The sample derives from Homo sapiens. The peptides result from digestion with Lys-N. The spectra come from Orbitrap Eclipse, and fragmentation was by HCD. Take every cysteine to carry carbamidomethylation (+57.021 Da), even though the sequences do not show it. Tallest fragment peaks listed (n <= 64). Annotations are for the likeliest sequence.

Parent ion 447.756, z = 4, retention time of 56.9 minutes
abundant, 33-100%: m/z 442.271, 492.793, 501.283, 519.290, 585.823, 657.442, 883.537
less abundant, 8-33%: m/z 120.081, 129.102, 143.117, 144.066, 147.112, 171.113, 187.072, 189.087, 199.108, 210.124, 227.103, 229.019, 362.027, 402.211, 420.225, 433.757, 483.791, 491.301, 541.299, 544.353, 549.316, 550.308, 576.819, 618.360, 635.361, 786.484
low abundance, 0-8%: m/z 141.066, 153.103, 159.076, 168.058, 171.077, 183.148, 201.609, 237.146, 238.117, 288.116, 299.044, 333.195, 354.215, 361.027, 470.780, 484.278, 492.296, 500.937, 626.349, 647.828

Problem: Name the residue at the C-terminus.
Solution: K = lysine.

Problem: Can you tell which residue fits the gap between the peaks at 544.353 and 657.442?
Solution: Subtraction gives 113.089, which matches the residue mass of leucine or isoleucine (L/I) (113.084).

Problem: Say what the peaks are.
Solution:
* 147.11 = y1
* 544.35 = y4
* 657.44 = y5
* 786.48 = y6
* 883.54 = y7
* 442.27 = y7 2+
* 492.79 = y8 2+
* 550.31 = y9 2+
* 585.82 = y10 2+
* 635.36 = y11 2+
* 333.20 = b3
* 420.23 = b4
* 519.29 = b5
* 618.36 = b6
* 129.10 = y1-H2O
* 433.76 = y7-NH3 2+
* 483.79 = y8-H2O 2+
* 484.28 = y8-NH3 2+
* 541.30 = y9-H2O 2+
* 576.82 = y10-H2O 2+
* 626.35 = y11-H2O 2+
* 402.21 = b4-H2O
* 201.61 = b4-H2O 2+
* 501.28 = b5-H2O
* 491.30 = a5
* 143.12 = int. VA-CO
* 159.08 = int. AD-CO
* 171.11 = int. VA
* 187.07 = int. AD
* 199.11 = int. TP
* 227.10 = int. PE
* 120.08 = immonium F

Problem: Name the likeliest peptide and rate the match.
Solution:
#1 KGFSVVADTPELQRIK | 99%

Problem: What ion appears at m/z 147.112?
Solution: m/z 147.112 is identified as y1, representing the last residue (K), charge 1+.

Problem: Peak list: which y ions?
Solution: y1, y4, y5, y6, y7, y8, y9, y10 and y11.

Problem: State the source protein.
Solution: LIM and SH3 domain protein 1 (LASP1, Q14847), residues 96 to 111.

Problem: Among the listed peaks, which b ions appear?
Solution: b3, b4, b5 and b6.